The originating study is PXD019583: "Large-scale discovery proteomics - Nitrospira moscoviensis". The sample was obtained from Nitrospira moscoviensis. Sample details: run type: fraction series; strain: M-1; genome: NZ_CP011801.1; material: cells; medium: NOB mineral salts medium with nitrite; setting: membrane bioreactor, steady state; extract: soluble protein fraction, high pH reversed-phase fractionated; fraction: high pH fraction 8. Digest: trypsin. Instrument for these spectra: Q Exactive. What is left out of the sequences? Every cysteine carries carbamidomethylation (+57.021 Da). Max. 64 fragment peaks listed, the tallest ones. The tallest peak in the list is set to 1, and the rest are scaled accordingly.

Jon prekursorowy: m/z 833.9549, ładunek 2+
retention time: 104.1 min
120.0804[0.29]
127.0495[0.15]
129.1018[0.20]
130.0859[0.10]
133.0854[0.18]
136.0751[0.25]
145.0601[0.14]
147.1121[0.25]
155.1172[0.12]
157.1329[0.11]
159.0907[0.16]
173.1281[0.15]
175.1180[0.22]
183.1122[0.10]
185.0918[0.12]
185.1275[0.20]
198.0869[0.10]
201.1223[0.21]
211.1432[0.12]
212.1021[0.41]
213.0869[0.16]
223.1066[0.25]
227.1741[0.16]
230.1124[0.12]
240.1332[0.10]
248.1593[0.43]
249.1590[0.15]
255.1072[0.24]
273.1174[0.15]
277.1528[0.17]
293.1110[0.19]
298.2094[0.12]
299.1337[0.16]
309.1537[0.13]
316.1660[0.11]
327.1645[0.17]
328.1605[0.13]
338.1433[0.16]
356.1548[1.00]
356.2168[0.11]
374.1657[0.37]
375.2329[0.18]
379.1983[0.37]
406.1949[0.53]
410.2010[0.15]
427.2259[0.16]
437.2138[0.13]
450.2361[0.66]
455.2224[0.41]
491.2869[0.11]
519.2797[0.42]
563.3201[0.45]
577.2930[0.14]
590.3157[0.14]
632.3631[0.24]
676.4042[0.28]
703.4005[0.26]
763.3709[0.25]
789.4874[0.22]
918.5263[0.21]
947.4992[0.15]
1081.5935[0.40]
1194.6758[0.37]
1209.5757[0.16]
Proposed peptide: GSQTVLYEILLAMTK, 99%
Theoretical neutral mass: 1665.9011 Da | Precursor mass error: -3.5 ppm | Matched intensity: 68% | Cleavages seen: 13 of 14 | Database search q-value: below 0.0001 | From protein: Isoleucine--tRNA ligase (ileS, A0A0K2G8W7) | Location: 761-775 | Species: Nitrospira moscoviensis | Measured neutral mass: 1665.895 Da
Marked peaks:
- b(2)-H2O, 127.0495
- y(1)-H2O, 129.1018
- y(1)-NH3, 130.0859
- Y immonium, 136.0751
- b(2), 145.0601
- y(1), 147.1121
- LA-CO internal, 157.1329
- TV-CO internal, 173.1281
- TV-H2O internal, 183.1122
- LA internal, 185.1275
- TV internal, 201.1223
- QT-H2O internal, 212.1021
- IL internal, 227.1741
- QT internal, 230.1124
- y(2), 248.1593
- LY-CO internal, 249.1590
- b(3)-H2O, 255.1072
- b(3), 273.1174
- LY internal, 277.1528
- YE internal, 293.1110
- LLA internal, 298.2094
- LAM internal, 316.1660
- b(4)-H2O, 356.1548
- EIL internal, 356.2168
- b(4), 374.1657
- y(3), 379.1983
- LYE internal, 406.1949
- y(4), 450.2361
- b(5)-H2O, 455.2224
- LYEI internal, 519.2797
- y(5), 563.3201
- y(6), 676.4042
- y(7), 789.4874
- y(8), 918.5263
- y(9), 1081.5935
- y(10), 1194.6758